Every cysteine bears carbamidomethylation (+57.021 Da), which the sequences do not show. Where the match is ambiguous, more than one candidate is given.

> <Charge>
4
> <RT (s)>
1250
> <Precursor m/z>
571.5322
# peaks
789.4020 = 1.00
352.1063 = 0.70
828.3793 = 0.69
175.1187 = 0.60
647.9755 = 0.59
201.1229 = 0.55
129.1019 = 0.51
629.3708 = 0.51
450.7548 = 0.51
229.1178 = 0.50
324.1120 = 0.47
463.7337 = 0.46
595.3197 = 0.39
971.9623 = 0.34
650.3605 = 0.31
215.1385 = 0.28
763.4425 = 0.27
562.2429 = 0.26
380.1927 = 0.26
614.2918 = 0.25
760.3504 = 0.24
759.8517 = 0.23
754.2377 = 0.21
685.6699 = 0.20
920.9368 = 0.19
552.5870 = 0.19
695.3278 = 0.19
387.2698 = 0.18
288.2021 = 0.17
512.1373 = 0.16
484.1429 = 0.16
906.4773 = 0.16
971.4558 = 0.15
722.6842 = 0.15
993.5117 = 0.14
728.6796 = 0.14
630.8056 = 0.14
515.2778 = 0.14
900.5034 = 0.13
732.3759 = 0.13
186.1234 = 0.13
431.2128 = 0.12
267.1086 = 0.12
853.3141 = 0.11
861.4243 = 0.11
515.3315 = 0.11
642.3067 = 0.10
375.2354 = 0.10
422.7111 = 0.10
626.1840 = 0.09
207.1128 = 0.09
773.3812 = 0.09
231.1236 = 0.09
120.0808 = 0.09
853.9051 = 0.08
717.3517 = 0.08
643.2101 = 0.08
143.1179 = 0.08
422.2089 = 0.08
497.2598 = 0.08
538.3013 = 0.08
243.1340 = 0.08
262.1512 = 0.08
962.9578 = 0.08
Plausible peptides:
1. VEITGKHEERQDEHGYISR (very strong)
Error: -1.9 ppm | Bond coverage: 15 of 18 | Taxon: Homo sapiens
Fragment annotation:
175.1187 → y1
201.1229 → a2
229.1178 → b2
262.1512 → y2
375.2354 → y3
422.2089 → y7-18(2+)
431.2128 → y7(2+)
538.3013 → y4
552.5870 → y13(3+)
595.3197 → y5
614.2918 → y15(3+)
630.8056 → y10(2+)
647.9755 → y16(3+)
685.6699 → y17(3+)
695.3278 → y11(2+)
728.6796 → y18(3+)
732.3759 → y6
759.8517 → y12(2+)
760.3504 → y12(2+)+i
828.3793 → y13(2+)
861.4243 → y7
920.9368 → y15(2+)
971.4558 → y16(2+)

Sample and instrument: Organism(s): Homo sapiens. Sample details: clinical group: histologically normal; time: fetal; material: heart; extract: basic reversed-phase peptide fractionation; method: basic reversed-phase fractionation, LTQ Orbitrap Elite; fraction: 07. The peptide ions were fragmented by HCD.